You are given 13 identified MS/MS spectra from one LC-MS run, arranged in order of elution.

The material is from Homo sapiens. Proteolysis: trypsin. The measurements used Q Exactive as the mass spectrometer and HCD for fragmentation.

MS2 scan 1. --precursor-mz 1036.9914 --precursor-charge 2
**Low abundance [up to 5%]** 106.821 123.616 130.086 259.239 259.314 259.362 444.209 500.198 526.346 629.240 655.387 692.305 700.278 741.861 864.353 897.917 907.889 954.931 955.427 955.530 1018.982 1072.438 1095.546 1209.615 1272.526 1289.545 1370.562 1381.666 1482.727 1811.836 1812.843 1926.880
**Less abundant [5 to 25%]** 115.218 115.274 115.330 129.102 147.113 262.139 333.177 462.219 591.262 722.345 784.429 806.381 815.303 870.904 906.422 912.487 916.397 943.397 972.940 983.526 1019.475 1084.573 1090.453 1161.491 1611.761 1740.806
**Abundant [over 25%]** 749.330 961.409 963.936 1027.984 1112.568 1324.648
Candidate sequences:
- LKQREEQAEPDGTEEADK [high, 99%]
Precursor mass error: +1.2 ppm; Intensity explained: 85%
Fragment ions:
- 129.10: y1-H2O+
- 130.09: y1-NH3+
- 147.11: y1+
- 262.14: y2+
- 333.18: y3+
- 444.21: y4-H2O+
- 462.22: y4+
- 500.20: int PDGTE
- 526.35: b4+
- 591.26: y5+
- 629.24: int PDGTEE
- 655.39: b5+
- 692.31: y6+
- 741.86: b13++
- 749.33: y7+
- 784.43: b6+
- 806.38: b14++
- 864.35: y8+
- 870.90: b15++
- 897.92: b16-NH3++
- 906.42: b16++
- 907.89: y16-NH3++
- 912.49: b7+
- 916.40: y16++
- 943.40: y9-H2O+
- 954.93: b17-H2O++
- 955.43: b17-NH3++
- 955.53: a8+
- 961.41: y9+
- 963.94: b17++
- 983.53: b8+
- 1027.98: prec-H2O++
- 1072.44: y10-H2O+
- 1084.57: a9+
- 1090.45: y10+
- 1095.55: b9-NH3+
- 1112.57: b9+
- 1161.49: y11+
- 1209.62: b10+
- 1272.53: y12-NH3+
- 1289.55: y12+
- 1324.65: b11+
- 1381.67: b12+
- 1482.73: b13+
- 1611.76: b14+
- 1740.81: b15+
- 1811.84: b16+
- 1812.84: b16+ M+1
- 1926.88: b17+

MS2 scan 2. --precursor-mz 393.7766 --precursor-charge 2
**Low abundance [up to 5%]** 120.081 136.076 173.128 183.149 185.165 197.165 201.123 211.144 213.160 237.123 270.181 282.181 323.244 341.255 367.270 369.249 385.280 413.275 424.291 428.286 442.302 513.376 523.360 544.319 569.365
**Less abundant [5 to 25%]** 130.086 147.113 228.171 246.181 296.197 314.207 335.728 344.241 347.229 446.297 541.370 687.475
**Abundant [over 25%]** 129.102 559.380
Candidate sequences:
- VKIVTVK [high, 99%]
Precursor mass error: +1.5 ppm; Intensity explained: 94%
Fragment ions:
- 129.10: y1-H2O+
- 130.09: y1-NH3+
- 147.11: y1+
- 173.13: int VT-CO
- 185.17: int IV-CO
- 201.12: int VT
- 211.14: b2-NH3+
- 213.16: int IV
- 228.17: b2+
- 246.18: y2+
- 296.20: int IVT-H2O
- 314.21: int IVT
- 323.24: b3-H2O+
- 335.73: y6-NH3++
- 341.26: b3+
- 344.24: y6++
- 347.23: y3+
- 413.28: int IVTV
- 428.29: y4-H2O+
- 442.30: int KIVT
- 446.30: y4+
- 513.38: a5+
- 523.36: b5-H2O+
- 541.37: b5+
- 559.38: y5+
- 687.48: y6+

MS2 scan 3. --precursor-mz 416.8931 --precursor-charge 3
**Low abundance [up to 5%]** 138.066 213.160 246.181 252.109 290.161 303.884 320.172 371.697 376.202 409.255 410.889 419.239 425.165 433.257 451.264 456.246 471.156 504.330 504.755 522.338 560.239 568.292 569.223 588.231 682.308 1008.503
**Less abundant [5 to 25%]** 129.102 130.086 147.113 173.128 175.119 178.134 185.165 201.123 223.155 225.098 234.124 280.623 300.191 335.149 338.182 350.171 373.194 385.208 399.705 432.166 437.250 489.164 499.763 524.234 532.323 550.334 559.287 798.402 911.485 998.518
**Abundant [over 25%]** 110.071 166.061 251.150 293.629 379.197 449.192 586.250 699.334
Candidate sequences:
- IHSLVLHNC(+57.02)R [high, 99%]
Precursor mass error: +1.4 ppm; Intensity explained: 79%
Fragment ions:
- 110.07: imm(H)
- 173.13: int SL-CO
- 175.12: y1+
- 185.17: int LV-CO
- 201.12: int SL
- 213.16: int LV
- 223.16: a2+
- 225.10: y3++
- 251.15: b2+
- 252.11: int HN
- 293.63: y4++
- 300.19: int SLV
- 320.17: b3-H2O+
- 335.15: y2+
- 338.18: b3+
- 350.17: y5++
- 379.20: y9+++
- 399.71: y6++
- 410.89: prec-H2O+++
- 432.17: y3-NH3+
- 433.26: b4-H2O+
- 437.25: int HSLV
- 449.19: y3+
- 451.26: b4+
- 456.25: y7++
- 499.76: y8++
- 522.34: a5+
- 532.32: b5-H2O+
- 550.33: b5+
- 559.29: y9-H2O++
- 568.29: y9++
- 569.22: y4-NH3+
- 586.25: y4+
- 682.31: y5-NH3+
- 699.33: y5+
- 798.40: y6+
- 911.49: y7+
- 998.52: y8+

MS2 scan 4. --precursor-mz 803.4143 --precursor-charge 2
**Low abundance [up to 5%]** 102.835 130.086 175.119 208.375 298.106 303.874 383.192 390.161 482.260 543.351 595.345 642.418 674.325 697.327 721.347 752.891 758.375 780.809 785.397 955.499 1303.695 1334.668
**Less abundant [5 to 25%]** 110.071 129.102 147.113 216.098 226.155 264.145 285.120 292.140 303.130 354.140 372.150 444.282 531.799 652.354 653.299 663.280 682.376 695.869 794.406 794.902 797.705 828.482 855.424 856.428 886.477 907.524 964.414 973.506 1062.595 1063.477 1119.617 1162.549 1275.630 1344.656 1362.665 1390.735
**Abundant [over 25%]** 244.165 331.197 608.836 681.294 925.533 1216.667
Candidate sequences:
- TNSSPGHPGEVVLSPK [high, 99%]
Precursor mass error: -1.1 ppm; Intensity explained: 86%
Fragment ions:
- 110.07: imm(H)
- 129.10: y1-H2O+
- 130.09: y1-NH3+
- 147.11: y1+
- 216.10: b2+
- 226.16: y2-H2O+
- 244.17: y2+
- 285.12: b3-H2O+
- 292.14: int PGH
- 303.13: b3+
- 331.20: y3+
- 372.15: b4-H2O+
- 383.19: int PGEV
- 390.16: b4+
- 444.28: y4+
- 482.26: int PGEVV
- 531.80: y10++
- 543.35: y5+
- 595.35: int PGEVVL
- 608.84: y12++
- 642.42: y6+
- 652.35: y13++
- 653.30: a7+
- 663.28: b7-H2O+
- 681.29: b7+
- 695.87: y14++
- 752.89: y15++
- 794.41: prec-H2O++
- 794.90: prec-NH3++
- 828.48: y8+
- 907.52: y9-H2O+
- 925.53: y9+
- 964.41: b10+
- 1062.60: y10+
- 1063.48: b11+
- 1119.62: y11+
- 1162.55: b12+
- 1216.67: y12+
- 1275.63: b13+
- 1303.70: y13+
- 1334.67: a14+
- 1344.66: b14-H2O+
- 1362.67: b14+
- 1390.74: y14+

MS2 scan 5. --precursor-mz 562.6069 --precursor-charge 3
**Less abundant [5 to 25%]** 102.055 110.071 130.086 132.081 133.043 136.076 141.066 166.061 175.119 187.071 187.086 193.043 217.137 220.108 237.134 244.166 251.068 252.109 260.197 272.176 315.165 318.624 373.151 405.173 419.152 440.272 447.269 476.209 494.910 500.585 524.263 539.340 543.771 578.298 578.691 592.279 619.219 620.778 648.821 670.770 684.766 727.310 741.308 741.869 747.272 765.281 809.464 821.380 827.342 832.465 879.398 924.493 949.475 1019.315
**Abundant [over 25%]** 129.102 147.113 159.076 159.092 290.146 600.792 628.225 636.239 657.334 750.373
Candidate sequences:
- DAWLNHKNEC(+57.02)SAIK [high, 99%]
Precursor mass error: -0.2 ppm; Intensity explained: 55%
Fragment ions:
- 102.06: imm(E)
- 110.07: imm(H)
- 129.10: y1-H2O+
- 130.09: y1-NH3+
- 133.04: imm(C(cam))
- 147.11: y1+
- 159.08: a2+
- 159.09: imm(W)
- 187.07: b2+
- 252.11: int NH
- 260.20: y2+
- 373.15: b3+
- 500.59: y12+++
- 524.26: y13+++
- 543.77: y9++
- 578.30: y5+
- 592.28: y10-NH3++
- 600.79: y10++
- 648.82: y11-NH3++
- 657.33: y11++
- 750.37: y12++
- 821.38: y7+
- 949.48: y8+

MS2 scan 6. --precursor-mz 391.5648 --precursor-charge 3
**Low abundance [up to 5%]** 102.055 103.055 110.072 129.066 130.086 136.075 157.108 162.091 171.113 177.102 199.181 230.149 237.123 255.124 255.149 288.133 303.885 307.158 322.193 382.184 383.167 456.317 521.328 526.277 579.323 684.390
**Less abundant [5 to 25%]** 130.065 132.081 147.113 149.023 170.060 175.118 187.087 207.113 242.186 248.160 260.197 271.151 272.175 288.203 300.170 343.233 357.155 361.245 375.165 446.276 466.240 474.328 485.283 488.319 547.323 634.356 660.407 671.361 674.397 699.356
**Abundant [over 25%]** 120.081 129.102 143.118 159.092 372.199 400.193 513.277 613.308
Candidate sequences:
- RNEIWLLKT [high, 99%]
Precursor mass error: +1.0 ppm; Intensity explained: 37%
Fragment ions:
- 102.06: y1-H2O+
- 159.09: imm(W)
- 230.15: y2-H2O+
- 248.16: y2+
- 271.15: b2+
- 322.19: y5-NH3++
- 343.23: y3-H2O+
- 361.25: y3+
- 372.20: a3+
- 382.18: b3-H2O+
- 383.17: b3-NH3+
- 400.19: b3+
- 456.32: y4-H2O+
- 474.33: y4+
- 485.28: a4+
- 513.28: b4+
- 660.41: y5+
- 671.36: a5+
- 699.36: b5+

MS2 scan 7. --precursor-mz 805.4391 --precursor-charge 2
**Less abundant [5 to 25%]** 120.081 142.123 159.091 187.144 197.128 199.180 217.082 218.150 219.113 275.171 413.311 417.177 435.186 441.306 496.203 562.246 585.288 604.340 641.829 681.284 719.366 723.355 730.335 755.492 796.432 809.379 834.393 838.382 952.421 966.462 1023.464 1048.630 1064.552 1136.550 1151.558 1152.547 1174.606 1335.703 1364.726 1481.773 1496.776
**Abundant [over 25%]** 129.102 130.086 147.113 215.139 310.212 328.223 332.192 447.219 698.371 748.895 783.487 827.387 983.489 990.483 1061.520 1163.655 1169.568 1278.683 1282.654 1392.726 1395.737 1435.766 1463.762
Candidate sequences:
- ITLLWRPPADDGGAK [high, 99%]
Precursor mass error: +0.8 ppm; Intensity explained: 86%
Fragment ions:
- 129.10: y1-H2O+
- 130.09: y1-NH3+
- 147.11: y1+
- 159.09: imm(W)
- 187.14: a2+
- 197.13: b2-H2O+
- 215.14: b2+
- 218.15: y2+
- 275.17: y3+
- 310.21: b3-H2O+
- 328.22: b3+
- 332.19: y4+
- 413.31: a4+
- 441.31: b4+
- 447.22: y5+
- 496.20: int PPADD
- 562.25: y6+
- 585.29: y11++
- 641.83: y12++
- 698.37: y13++
- 730.34: y8+
- 748.90: y14++
- 755.49: a6+
- 783.49: b6+
- 796.43: prec-H2O++
- 809.38: y9-H2O+
- 827.39: y9+
- 966.46: y10-NH3+
- 983.49: y10+
- 1048.63: b9+
- 1151.56: y11-H2O+
- 1152.55: y11-NH3+
- 1163.66: b10+
- 1169.57: y11+
- 1278.68: b11+
- 1282.65: y12+
- 1335.70: b12+
- 1364.73: a13+
- 1392.73: b13+
- 1395.74: y13+
- 1435.77: a14+
- 1463.76: b14+
- 1496.78: y14+
Probably mixed in: FASEIAGVDDLGTTGR/2 at m/z 804.90, with b2+ 219.11, b4+ 435.19, y6+ 604.34, y7+ 719.37, y8+ 834.39, y10+ 990.48, y11+ 1061.52, y12+ 1174.61

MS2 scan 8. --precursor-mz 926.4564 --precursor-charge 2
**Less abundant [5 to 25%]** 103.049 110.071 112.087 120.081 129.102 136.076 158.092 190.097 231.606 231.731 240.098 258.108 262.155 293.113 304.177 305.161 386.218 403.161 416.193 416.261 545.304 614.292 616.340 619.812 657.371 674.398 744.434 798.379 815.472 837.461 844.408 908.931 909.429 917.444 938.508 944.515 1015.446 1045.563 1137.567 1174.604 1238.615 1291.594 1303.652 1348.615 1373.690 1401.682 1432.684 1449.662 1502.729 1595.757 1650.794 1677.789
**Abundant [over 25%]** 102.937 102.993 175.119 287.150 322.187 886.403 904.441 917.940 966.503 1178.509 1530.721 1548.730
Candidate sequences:
- FRVTGLYEGNTYEFR [high, 99%]
Precursor mass error: +1.7 ppm; Intensity explained: 66%
Fragment ions:
- 112.09: imm(R-NH3)
- 120.08: imm(F)
- 136.08: imm(Y)
- 158.09: y1-NH3+
- 175.12: y1+
- 287.15: b2-NH3+
- 293.11: int YE
- 304.18: b2+
- 305.16: y2-NH3+
- 322.19: y2+
- 386.22: b3-NH3+
- 614.29: y4+
- 619.81: b11++
- 657.37: b6-NH3+
- 674.40: b6+
- 837.46: b7+
- 844.41: y14-NH3++
- 886.40: y7+
- 917.44: prec-H2O++
- 917.94: prec-NH3++
- 938.51: a8+
- 966.50: b8+
- 1015.45: y8+
- 1137.57: b10+
- 1178.51: y9+
- 1238.62: b11+
- 1291.59: y10+
- 1348.62: y11+
- 1373.69: a12+
- 1401.68: b12+
- 1449.66: y12+
- 1502.73: a13+
- 1530.72: b13+
- 1548.73: y13+
- 1677.79: b14+

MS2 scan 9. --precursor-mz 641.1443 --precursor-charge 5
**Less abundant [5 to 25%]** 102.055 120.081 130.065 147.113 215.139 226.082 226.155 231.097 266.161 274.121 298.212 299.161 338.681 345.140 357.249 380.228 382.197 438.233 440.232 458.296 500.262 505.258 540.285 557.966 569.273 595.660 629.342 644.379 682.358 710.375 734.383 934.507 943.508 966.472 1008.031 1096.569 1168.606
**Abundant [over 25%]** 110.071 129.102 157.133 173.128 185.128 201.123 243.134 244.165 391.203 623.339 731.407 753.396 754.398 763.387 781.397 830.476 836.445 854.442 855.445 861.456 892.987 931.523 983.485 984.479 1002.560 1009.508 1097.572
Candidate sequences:
- HKFSPPSPPGKPVVTDITENAATVSWTLPK [high, 99%]
Precursor mass error: -0.6 ppm; Intensity explained: 54%
Fragment ions:
- 102.06: imm(E)
- 110.07: imm(H)
- 120.08: imm(F)
- 129.10: y1-H2O+
- 147.11: y1+
- 173.13: int VT-CO
- 201.12: int VT
- 215.14: int IT
- 226.16: y2-H2O+
- 231.10: int TE
- 244.17: y2+
- 266.16: b2+
- 299.16: b5++
- 338.68: b6-H2O++
- 345.14: int TEN
- 357.25: y3+
- 380.23: int PPGK
- 382.20: b7-H2O++
- 391.20: b7++
- 458.30: y4+
- 500.26: b4+
- 557.97: b16+++
- 595.66: b17+++
- 629.34: b12++
- 644.38: y5+
- 710.38: b20+++
- 731.41: y6+
- 763.39: b7-H2O+
- 781.40: b7+
- 830.48: y7+
- 836.45: b16++
- 892.99: b17++
- 931.52: y8+
- 934.51: b18-H2O++
- 943.51: b18++
- 1002.56: y9+
- 1008.03: b19++
Probably mixed in: LALETALMYGAK/2 at m/z 640.85, with b2+ 185.13, b3+ 298.21, y4+ 438.23, y5+ 569.27, y6+ 682.36, y7+ 753.40, y8+ 854.44, y9+ 983.49, y10+ 1096.57

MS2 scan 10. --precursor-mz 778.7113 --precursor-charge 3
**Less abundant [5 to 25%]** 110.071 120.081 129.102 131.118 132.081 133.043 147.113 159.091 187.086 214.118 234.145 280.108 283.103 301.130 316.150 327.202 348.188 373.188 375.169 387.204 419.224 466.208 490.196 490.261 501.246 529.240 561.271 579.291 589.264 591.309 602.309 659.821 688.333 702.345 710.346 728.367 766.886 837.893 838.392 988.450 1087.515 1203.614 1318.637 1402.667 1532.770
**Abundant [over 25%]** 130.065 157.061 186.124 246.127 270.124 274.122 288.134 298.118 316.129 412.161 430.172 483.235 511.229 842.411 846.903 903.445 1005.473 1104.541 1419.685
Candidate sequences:
- EWNVIC(+57.02)ITDVVYNHTAANSK [high, 99%]
Precursor mass error: +0.4 ppm; Intensity explained: 82%
Fragment ions:
- 110.07: imm(H)
- 129.10: y1-H2O+
- 133.04: imm(C(cam))
- 147.11: y1+
- 159.09: imm(W)
- 186.12: int NV-CO
- 214.12: int NV
- 234.15: y2+
- 246.13: int IC(+57.02)-CO
- 274.12: int IC(+57.02)
- 288.13: a2+
- 298.12: b2-H2O+
- 301.13: int WN
- 316.13: b2+
- 316.15: int TDV
- 327.20: int NVI
- 348.19: y3+
- 373.19: int VIC(+57.02)
- 375.17: int C(+57.02)IT
- 387.20: int IC(+57.02)I
- 412.16: b3-H2O+
- 419.22: y4+
- 430.17: b3+
- 490.20: int C(+57.02)ITD
- 490.26: y5+
- 501.25: a4+
- 511.23: b4-H2O+
- 529.24: b4+
- 591.31: y6+
- 602.31: y11++
- 659.82: y12++
- 710.35: y13++
- 728.37: y7+
- 766.89: y14++
- 837.89: y15-H2O++
- 838.39: y15-NH3++
- 842.41: y8+
- 846.90: y15++
- 903.45: y16++
- 988.45: y9-NH3+
- 1005.47: y9+
- 1087.52: y10-NH3+
- 1104.54: y10+
- 1203.61: y11+
- 1318.64: y12+
- 1402.67: y13-NH3+
- 1419.69: y13+
- 1532.77: y14+

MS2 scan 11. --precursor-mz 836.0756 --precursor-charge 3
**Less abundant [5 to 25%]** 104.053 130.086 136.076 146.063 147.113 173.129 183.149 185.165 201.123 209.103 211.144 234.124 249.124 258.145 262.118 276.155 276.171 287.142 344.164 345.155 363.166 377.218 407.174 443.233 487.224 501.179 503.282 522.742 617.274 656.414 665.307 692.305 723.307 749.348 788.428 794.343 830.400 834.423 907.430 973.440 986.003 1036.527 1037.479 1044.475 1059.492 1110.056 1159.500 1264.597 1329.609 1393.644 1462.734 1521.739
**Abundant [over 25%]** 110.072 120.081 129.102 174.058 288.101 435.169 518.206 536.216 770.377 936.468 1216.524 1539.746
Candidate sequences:
- (+42.01)-MNFTVGFKPLLGDAHSMDNLEK [high, 99%]
Precursor mass error: +0.7 ppm; Intensity explained: 89%
Fragment ions:
- 104.05: imm(M)
- 110.07: imm(H)
- 120.08: imm(F)
- 129.10: y1-H2O+
- 130.09: y1-NH3+
- 146.06: a1+
- 147.11: y1+
- 173.13: int TV-CO
- 174.06: b1+
- 183.15: int PL-CO
- 201.12: int TV
- 209.10: int AH
- 211.14: int PL
- 234.12: int NF-CO
- 249.12: int FT
- 258.15: y2-H2O+
- 262.12: int NF
- 276.16: y2+
- 276.17: int FK
- 288.10: b2+
- 345.16: int NFT-H2O
- 363.17: int NFT
- 407.17: a3+
- 435.17: b3+
- 487.22: y8++
- 503.28: y4+
- 518.21: b4-H2O+
- 522.74: y9++
- 536.22: b4+
- 617.27: b5-H2O+
- 665.31: y12++
- 692.31: b6+
- 749.35: y6+
- 770.38: y14++
- 830.40: prec-NH3+++
- 834.42: y15++
- 936.47: y17++
- 973.44: y8+
- 986.00: y18++
- 1036.53: y19++
- 1044.48: y9+
- 1059.49: b19++
- 1110.06: y20++
- 1159.50: y10+
- 1216.52: y11+
- 1329.61: y12+
- 1462.73: b13+
- 1521.74: y14-H2O+
- 1539.75: y14+

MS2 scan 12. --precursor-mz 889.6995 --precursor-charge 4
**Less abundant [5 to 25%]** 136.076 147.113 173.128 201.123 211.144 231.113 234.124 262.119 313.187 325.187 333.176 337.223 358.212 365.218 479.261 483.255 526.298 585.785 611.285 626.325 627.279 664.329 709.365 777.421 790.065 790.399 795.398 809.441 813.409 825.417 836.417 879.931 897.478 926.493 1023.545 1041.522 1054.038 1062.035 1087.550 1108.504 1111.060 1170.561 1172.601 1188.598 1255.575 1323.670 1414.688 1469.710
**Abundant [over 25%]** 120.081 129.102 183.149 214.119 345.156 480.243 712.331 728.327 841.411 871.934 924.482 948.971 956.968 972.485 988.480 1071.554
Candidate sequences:
- VNVKNEEIDEMIKEAPGPINFTVFLTM(+15.99)FGEK [high, 99%]
Precursor mass error: +0.3 ppm; Intensity explained: 68%
Fragment ions:
- 120.08: imm(F)
- 129.10: y1-H2O+
- 147.11: y1+
- 173.13: int TV-CO
- 183.15: int PI-CO
- 201.12: int TV
- 211.14: int PI
- 214.12: b2+
- 234.12: int NF-CO
- 262.12: int NF
- 313.19: b3+
- 325.19: int PIN
- 333.18: y3+
- 365.22: int PGPI
- 479.26: int PGPIN
- 480.24: y4+
- 585.79: b10++
- 626.33: int PGPINF
- 627.28: y5+
- 664.33: y6-CH4SO+
- 728.33: y6+
- 790.07: b21+++
- 790.40: b21+++ M+1
- 795.40: b7-H2O+
- 813.41: b7+
- 836.42: b14++
- 841.41: y7+
- 871.93: b15++
- 924.48: y8-CH4SO+
- 926.49: b8+
- 948.97: b17++
- 988.48: y8+
- 1023.55: y9-CH4SO+
- 1041.52: b9+
- 1054.04: b19++
- 1071.55: y19++
- 1087.55: y9+
- 1111.06: b20++
- 1170.56: b10+
- 1188.60: y10+
- 1414.69: b12+

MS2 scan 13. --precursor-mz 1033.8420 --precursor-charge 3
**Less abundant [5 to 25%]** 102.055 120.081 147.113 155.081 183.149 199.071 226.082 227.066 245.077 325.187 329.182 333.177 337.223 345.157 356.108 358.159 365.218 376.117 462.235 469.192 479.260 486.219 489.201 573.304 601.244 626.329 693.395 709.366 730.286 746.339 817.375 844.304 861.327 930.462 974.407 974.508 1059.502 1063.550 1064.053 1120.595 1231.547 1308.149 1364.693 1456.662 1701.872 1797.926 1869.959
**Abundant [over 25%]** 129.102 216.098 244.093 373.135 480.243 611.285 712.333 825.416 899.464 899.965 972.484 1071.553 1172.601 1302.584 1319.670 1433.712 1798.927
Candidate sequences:
- NEEIDEMIKEAPGPINFTVFLTMFGEK [high, 99%]
Precursor mass error: +2.0 ppm; Intensity explained: 87%
Fragment ions:
- 102.06: imm(E)
- 120.08: imm(F)
- 129.10: y1-H2O+
- 147.11: y1+
- 155.08: int PG
- 216.10: a2+
- 226.08: b2-H2O+
- 227.07: b2-NH3+
- 244.09: b2+
- 245.08: int DE
- 325.19: int PIN
- 329.18: int KEA
- 333.18: y3+
- 356.11: b3-NH3+
- 358.16: int EID
- 365.22: int PGPI
- 373.14: b3+
- 376.12: int DEM
- 462.24: y4-H2O+
- 469.19: b4-NH3+
- 479.26: int PGPIN
- 480.24: y4+
- 486.22: b4+
- 489.20: int IDEM
- 573.30: int PINFT
- 601.24: b5+
- 611.29: y5+
- 626.33: int PGPINF
- 712.33: y6+
- 730.29: b6+
- 825.42: y7+
- 844.30: b7-NH3+
- 861.33: b7+
- 899.46: y16++
- 899.97: y16++ M+1
- 972.48: y8+
- 974.41: b8+
- 1063.55: y19++
- 1064.05: y19++ M+1
- 1071.55: y9+
- 1172.60: y10+
- 1231.55: b10+
- 1302.58: b11+
- 1319.67: y11+
- 1433.71: y12+
- 1456.66: b13+
- 1797.93: y16+
- 1798.93: y16+ M+1